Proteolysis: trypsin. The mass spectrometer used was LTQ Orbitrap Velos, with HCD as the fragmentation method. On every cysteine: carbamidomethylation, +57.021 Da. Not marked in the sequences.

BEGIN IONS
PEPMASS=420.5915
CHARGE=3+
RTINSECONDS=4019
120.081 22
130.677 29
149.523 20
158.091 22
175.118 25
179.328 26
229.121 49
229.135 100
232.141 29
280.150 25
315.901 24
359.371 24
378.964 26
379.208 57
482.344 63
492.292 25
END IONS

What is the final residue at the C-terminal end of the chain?
Residue: arginine (R).

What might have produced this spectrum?
RILVATNLFGR
Probability: 99%
Could also be: none in contention

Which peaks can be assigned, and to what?
120.081 imm F, 158.091 y(1)-17, 175.118 y(1), 232.141 y(2), 379.208 y(3), 482.344 b(4), 492.292 y(4)

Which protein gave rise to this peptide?
ATP-dependent RNA helicase DDX39A (DDX39A, O00148), residues 338 to 348 (shared; other genes: 1).